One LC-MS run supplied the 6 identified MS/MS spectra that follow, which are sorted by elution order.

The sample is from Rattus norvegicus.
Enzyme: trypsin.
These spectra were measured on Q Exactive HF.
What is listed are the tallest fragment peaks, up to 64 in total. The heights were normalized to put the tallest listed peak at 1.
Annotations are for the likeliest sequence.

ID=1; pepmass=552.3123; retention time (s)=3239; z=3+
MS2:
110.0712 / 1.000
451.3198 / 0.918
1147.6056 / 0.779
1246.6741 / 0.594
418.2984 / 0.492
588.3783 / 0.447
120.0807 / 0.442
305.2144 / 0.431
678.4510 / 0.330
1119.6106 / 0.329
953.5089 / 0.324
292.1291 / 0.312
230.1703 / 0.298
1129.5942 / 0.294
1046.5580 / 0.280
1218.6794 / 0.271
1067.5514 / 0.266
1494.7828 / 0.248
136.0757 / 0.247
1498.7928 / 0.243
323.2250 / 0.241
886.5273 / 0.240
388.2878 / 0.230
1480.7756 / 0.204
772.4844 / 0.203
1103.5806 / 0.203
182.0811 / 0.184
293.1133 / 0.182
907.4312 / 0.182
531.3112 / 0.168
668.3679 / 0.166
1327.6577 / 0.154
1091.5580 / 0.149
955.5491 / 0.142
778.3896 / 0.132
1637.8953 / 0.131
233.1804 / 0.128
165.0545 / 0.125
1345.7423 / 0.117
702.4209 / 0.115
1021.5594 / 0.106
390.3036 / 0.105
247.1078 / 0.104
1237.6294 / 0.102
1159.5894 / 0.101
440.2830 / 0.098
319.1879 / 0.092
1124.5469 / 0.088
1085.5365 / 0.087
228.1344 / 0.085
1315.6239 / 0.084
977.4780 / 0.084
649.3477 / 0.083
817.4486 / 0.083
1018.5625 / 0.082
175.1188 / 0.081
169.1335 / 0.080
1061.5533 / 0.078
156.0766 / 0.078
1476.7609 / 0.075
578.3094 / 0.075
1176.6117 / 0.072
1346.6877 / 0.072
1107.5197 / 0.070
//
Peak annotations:
m/z 451.3198: y1 +K(+304.21)
m/z 588.3783: y2 +H
m/z 702.4209: y3 +N
m/z 817.4486: y4 +D
m/z 977.4780: y5 +C(+57.02)
m/z 1124.5469: y6 +F
m/z 1237.6294: y7 +L
m/z 418.2984: b1 +(+304.21)-L
m/z 678.4510: b3 +LF
m/z 953.5089: b5 +C(+57.02)D
m/z 1067.5514: b6 +N
m/z 1107.5197: y6-NH3
m/z 390.3036: a1
m/z 110.0712: immonium H
m/z 120.0807: immonium F
m/z 305.2144: tag ion
Best candidate: (+304.21)-LLFC(+57.02)DNHK(+304.21)
Probability correct: 99%

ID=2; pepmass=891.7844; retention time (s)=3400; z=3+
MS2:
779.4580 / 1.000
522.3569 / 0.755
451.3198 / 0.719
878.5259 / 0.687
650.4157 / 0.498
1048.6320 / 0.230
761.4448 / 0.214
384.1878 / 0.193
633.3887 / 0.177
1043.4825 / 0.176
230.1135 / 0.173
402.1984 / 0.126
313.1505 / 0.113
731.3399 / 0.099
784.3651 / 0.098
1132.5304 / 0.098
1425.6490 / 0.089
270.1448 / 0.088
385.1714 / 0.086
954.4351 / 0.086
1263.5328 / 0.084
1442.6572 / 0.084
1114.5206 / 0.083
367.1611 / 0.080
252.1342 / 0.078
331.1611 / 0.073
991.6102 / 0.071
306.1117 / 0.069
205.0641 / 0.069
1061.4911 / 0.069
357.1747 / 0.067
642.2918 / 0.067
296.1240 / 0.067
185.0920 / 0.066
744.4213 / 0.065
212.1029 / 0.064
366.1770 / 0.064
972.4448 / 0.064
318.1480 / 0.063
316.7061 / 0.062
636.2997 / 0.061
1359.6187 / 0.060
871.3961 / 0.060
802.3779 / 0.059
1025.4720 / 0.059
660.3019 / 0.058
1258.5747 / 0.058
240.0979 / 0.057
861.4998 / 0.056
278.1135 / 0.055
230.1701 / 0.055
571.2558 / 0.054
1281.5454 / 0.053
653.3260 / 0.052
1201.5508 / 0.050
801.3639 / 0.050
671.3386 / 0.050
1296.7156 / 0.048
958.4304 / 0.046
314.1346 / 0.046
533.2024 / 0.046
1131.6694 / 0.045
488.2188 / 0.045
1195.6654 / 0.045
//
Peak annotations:
m/z 451.3198: y1 +K(+304.21)
m/z 522.3569: y2 +A
m/z 650.4157: y3 +Q
m/z 779.4580: y4 +E
m/z 878.5259: y5 +V
m/z 991.6102: y6 +L
m/z 1048.6320: y7 +G
m/z 1195.6654: y8 +M(+15.99)
m/z 1296.7156: y9 +T
m/z 230.1135: b2 +QT
m/z 331.1611: b3 +T
m/z 402.1984: b4 +A
m/z 671.3386: b7 +PAT
m/z 802.3779: b8 +M
m/z 1061.4911: b11 +STA
m/z 1132.5304: b12 +A
m/z 633.3887: y3-NH3
m/z 761.4448: y4-H2O
m/z 861.4998: y5-NH3
m/z 1131.6694: y8-CH4SO
m/z 212.1029: b2-H2O
m/z 313.1505: b3-H2O
m/z 314.1346: b3-NH3
m/z 384.1878: b4-H2O
m/z 385.1714: b4-NH3
m/z 653.3260: b7-H2O
m/z 784.3651: b8-H2O
m/z 871.3961: b9-H2O
m/z 972.4448: b10-H2O
m/z 1043.4825: b11-H2O
m/z 1114.5206: b12-H2O
m/z 1201.5508: b13-H2O
m/z 1258.5747: b14-H2O
m/z 1359.6187: b15-H2O
m/z 205.0641: int. M(+15.99)G
m/z 252.1342: int. TAP-H2O
m/z 270.1448: int. TAP
m/z 306.1117: int. TM(+15.99)G
m/z 318.1480: int. M(+15.99)GL
m/z 357.1747: int. VEQ
m/z 488.2188: int. PATMS
Best candidate: QTTAPATMSTAASGTTM(+15.99)GLVEQAK(+304.21)
Probability correct: 99%

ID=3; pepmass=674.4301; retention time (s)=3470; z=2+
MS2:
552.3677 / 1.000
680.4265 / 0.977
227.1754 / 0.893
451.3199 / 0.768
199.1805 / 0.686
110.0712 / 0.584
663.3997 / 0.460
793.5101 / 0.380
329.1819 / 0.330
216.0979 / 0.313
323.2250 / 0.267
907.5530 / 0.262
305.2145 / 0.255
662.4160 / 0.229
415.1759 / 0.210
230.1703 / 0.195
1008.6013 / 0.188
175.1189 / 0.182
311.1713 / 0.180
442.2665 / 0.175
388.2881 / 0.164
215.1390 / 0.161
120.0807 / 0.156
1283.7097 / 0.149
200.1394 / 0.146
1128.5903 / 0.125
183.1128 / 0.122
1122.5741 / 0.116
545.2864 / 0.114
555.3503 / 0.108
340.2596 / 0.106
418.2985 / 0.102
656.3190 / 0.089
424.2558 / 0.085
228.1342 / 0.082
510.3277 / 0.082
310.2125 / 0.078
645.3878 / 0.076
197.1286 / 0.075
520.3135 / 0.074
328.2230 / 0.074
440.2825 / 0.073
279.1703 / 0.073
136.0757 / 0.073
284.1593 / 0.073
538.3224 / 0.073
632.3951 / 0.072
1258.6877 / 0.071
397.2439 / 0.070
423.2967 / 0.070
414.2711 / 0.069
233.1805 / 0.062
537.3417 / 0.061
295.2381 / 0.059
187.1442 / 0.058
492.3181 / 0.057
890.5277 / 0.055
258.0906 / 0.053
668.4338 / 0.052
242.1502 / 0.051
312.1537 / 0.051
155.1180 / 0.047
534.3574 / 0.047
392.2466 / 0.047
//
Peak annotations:
m/z 451.3199: y1 +K(+304.21)
m/z 552.3677: y2 +T
m/z 680.4265: y3 +Q
m/z 793.5101: y4 +I
m/z 907.5530: y5 +N
m/z 1008.6013: y6 +T
m/z 227.1754: b2 +IL
m/z 340.2596: b3 +L
m/z 555.3503: b5 +TN
m/z 668.4338: b6 +I
m/z 534.3574: y2-H2O
m/z 662.4160: y3-H2O
m/z 663.3997: y3-NH3
m/z 890.5277: y5-NH3
m/z 423.2967: b4-H2O
m/z 537.3417: b5-H2O
m/z 538.3224: b5-NH3
m/z 199.1805: a2
m/z 187.1442: int. LT-CO
m/z 197.1286: int. LT-H2O
m/z 200.1394: int. NI-CO
m/z 215.1390: int. LT
m/z 216.0979: int. TN
m/z 228.1342: int. NI
m/z 242.1502: int. IQ
m/z 310.2125: int. LLT-H2O
m/z 311.1713: int. LTN-H2O
m/z 328.2230: int. LLT
m/z 329.1819: int. LTN
m/z 442.2665: int. LLTN
m/z 305.2145: tag ion
Best candidate: ILLTNIQTK(+304.21)
Probability correct: 99%

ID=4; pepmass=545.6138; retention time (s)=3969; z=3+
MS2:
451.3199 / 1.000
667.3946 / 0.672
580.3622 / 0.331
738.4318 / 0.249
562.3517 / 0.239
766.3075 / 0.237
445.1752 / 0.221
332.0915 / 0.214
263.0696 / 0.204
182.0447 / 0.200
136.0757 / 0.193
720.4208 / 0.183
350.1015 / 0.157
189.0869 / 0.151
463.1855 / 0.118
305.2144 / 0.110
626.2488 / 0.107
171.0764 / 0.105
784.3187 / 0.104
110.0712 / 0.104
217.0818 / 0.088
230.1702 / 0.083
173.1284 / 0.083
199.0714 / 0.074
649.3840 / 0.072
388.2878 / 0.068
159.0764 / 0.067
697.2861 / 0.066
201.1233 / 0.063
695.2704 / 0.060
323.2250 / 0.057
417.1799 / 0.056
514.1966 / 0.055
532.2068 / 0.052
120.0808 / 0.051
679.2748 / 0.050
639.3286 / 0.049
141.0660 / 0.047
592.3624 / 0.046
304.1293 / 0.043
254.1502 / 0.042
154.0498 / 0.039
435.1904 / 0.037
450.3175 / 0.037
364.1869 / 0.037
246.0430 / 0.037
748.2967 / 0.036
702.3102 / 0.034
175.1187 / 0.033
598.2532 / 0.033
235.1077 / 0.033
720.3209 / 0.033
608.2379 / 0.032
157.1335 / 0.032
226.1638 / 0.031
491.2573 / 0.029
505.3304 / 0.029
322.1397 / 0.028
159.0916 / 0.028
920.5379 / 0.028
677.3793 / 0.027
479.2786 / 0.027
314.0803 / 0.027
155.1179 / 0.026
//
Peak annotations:
m/z 451.3199: y1 +K(+304.21)
m/z 226.1638: y1^2
m/z 580.3622: y2 +E
m/z 667.3946: y3 +S
m/z 738.4318: y4 +A
m/z 263.0696: b2 +DM(+15.99)
m/z 350.1015: b3 +S
m/z 463.1855: b4 +L
m/z 626.2488: b5 +Y
m/z 697.2861: b6 +A
m/z 784.3187: b7 +S
m/z 562.3517: y2-H2O
m/z 649.3840: y3-H2O
m/z 720.4208: y4-H2O
m/z 920.5379: y6-H2O
m/z 199.0714: b2-CH4SO
m/z 332.0915: b3-H2O
m/z 445.1752: b4-H2O
m/z 608.2379: b5-H2O
m/z 679.2748: b6-H2O
m/z 720.3209: b7-CH4SO
m/z 766.3075: b7-H2O
m/z 435.1904: a4
m/z 598.2532: a5
m/z 141.0660: int. AS-H2O
m/z 159.0764: int. AS
m/z 173.1284: int. SL-CO
m/z 189.0869: int. SE-CO
m/z 201.1233: int. SL
m/z 217.0818: int. SE
m/z 235.1077: int. YA
m/z 304.1293: int. YAS-H2O
m/z 322.1397: int. YAS
m/z 364.1869: int. SLY
m/z 136.0757: immonium Y
m/z 305.2144: tag ion
Best candidate: DM(+15.99)SLYASLASEK(+304.21)
Probability correct: 99%

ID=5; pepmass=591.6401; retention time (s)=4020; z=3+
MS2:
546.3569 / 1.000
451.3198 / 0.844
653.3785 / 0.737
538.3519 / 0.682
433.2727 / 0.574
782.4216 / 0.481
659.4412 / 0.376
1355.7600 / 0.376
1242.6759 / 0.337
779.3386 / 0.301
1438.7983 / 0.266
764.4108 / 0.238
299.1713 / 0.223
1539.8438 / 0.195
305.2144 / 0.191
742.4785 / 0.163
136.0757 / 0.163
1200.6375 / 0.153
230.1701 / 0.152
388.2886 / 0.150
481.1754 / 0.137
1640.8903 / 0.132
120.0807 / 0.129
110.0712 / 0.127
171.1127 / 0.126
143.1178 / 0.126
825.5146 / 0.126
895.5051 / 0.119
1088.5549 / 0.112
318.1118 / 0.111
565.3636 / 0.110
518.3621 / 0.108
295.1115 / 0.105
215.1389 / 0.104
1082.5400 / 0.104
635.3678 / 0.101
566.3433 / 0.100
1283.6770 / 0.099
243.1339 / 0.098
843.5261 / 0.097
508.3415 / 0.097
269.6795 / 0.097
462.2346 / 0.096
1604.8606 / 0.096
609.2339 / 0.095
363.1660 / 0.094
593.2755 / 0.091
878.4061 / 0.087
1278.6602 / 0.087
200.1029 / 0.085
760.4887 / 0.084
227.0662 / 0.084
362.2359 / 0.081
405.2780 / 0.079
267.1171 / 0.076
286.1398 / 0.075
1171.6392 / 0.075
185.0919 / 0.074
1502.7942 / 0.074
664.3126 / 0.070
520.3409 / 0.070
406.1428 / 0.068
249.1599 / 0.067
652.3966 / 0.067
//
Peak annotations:
m/z 451.3198: y1 +K(+304.21)
m/z 538.3519: y2 +S
m/z 269.6795: y2^2
m/z 653.3785: y3 +D
m/z 782.4216: y4 +E
m/z 895.5051: y5 +L
m/z 171.1127: b2 +VA
m/z 299.1713: b3 +Q
m/z 462.2346: b4 +Y
m/z 593.2755: b5 +M
m/z 664.3126: b6 +A
m/z 779.3386: b7 +D
m/z 878.4061: b8 +V
m/z 520.3409: y2-H2O
m/z 635.3678: y3-H2O
m/z 764.4108: y4-H2O
m/z 143.1178: a2
m/z 286.1398: int. ADV
m/z 318.1118: int. MAD
m/z 363.1660: int. AQY
m/z 481.1754: int. YMAD
m/z 136.0757: immonium Y
m/z 305.2144: tag ion
Best candidate: VAQYMADVLEDSK(+304.21)
Probability correct: 99%

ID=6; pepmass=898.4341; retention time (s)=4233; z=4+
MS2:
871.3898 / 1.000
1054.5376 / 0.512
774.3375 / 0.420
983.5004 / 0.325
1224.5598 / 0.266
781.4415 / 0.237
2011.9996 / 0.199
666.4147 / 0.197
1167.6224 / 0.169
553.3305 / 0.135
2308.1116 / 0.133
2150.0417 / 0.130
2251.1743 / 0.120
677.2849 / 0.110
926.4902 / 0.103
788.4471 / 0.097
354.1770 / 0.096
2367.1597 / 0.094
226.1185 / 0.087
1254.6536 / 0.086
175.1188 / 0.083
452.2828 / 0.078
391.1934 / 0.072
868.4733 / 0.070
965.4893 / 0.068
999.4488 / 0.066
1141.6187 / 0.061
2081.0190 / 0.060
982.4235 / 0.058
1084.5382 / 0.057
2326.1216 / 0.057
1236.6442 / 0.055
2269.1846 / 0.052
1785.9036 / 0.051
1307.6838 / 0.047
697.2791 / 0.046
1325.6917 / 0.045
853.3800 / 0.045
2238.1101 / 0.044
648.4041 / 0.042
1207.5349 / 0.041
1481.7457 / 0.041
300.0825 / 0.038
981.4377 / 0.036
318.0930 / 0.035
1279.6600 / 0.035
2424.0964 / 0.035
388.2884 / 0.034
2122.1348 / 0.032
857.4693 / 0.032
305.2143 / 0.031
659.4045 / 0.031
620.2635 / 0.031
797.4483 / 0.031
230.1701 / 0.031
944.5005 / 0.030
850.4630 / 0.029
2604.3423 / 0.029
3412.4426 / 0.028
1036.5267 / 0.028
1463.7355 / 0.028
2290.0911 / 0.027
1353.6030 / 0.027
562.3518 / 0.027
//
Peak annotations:
m/z 175.1188: y1 +R
m/z 391.1934: y3 +TD
m/z 620.2635: y6 +GGD
m/z 677.2849: y7 +G
m/z 774.3375: y8 +P
m/z 871.3898: y9 +P
m/z 999.4488: y10 +Q
m/z 1224.5598: y12 +PQ
m/z 1353.6030: y13 +E
m/z 1785.9036: y14 +K(+304.21)
m/z 2011.9996: y16 +PE
m/z 2424.0964: y20
m/z 452.2828: b1 +(+304.21)-F
m/z 553.3305: b2 +T
m/z 666.4147: b3 +I
m/z 781.4415: b4 +D
m/z 868.4733: b5 +S
m/z 983.5004: b6 +D
m/z 1054.5376: b7 +A
m/z 1167.6224: b8 +I
m/z 1254.6536: b9 +S
m/z 1325.6917: b10 +A
m/z 2238.1101: b15
m/z 2367.1597: b16 +E
m/z 853.3800: y9-H2O
m/z 981.4377: y10-H2O
m/z 982.4235: y10-NH3
m/z 1207.5349: y12-NH3
m/z 2081.0190: y17-H3PO4
m/z 1084.5382: y18-H3PO4^2
m/z 2326.1216: y20-H3PO4
m/z 648.4041: b3-H2O
m/z 850.4630: b5-H2O
m/z 965.4893: b6-H2O
m/z 1036.5267: b7-H2O
m/z 1236.6442: b9-H2O
m/z 1307.6838: b10-H2O
m/z 1481.7457: b12-H3PO4
m/z 2269.1846: b16-H3PO4
m/z 226.1185: int. PQ
m/z 300.0825: int. DSD-H2O
m/z 318.0930: int. DSD
m/z 354.1770: int. PQQ
m/z 562.3518: int. EK(+304.21)
m/z 659.4045: int. PEK(+304.21)
m/z 788.4471: int. PEK(+304.21)E
m/z 305.2143: tag ion
Best candidate: (+304.21)-FTIDSDAISASS(+79.97)PEK(+304.21)EPQQPPGGGDTDR
Probability correct: 95%